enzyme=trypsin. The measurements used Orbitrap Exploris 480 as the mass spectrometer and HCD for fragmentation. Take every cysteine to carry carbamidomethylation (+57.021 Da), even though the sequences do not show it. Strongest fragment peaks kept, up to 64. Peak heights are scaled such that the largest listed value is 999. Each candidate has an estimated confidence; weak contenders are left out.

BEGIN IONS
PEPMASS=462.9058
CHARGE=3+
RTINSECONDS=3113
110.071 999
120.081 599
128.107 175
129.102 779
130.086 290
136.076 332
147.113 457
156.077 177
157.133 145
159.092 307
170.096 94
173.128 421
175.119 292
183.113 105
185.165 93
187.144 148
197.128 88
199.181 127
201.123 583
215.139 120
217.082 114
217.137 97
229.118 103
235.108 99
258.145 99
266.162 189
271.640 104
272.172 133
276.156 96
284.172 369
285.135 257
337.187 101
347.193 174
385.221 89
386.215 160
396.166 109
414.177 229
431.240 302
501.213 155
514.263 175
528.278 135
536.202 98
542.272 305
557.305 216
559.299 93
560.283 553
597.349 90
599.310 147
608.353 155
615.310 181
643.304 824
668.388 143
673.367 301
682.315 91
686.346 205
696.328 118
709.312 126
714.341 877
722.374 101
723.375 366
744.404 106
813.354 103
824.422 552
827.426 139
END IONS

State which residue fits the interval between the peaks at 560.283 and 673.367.
The observed gap, 113.084, agrees with the residue mass of leucine or isoleucine (L/I), 113.084.

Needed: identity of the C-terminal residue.
That is lysine (K).

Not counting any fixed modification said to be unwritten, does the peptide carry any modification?
Yes, it is modified: deamidation on N1.

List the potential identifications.
N(+0.98)LREEALEFHK [98%]

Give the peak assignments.
ion	m/z
immonium H	110.071
immonium F	120.081
y1-H2O	129.102
y1-NH3	130.086
y1	147.113
a2	201.123
b2	229.118
y2-H2O	266.162
y4-H2O++	271.640
y2	284.172
int. FH	285.135
y5++	337.187
b3	385.221
int. EFH-H2O	396.166
int. EFH	414.177
y3	431.240
b4	514.263
int. LREE	528.278
y4-H2O	542.272
y4	560.283
a5	615.310
b5	643.304
y5	673.367
a6	686.346
b6-H2O	696.328
b6	714.341
y6	744.404
b7	827.426

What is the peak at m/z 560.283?
The peak at m/z 560.283 is y4: the last 4 residues (EFHK), charge 1+.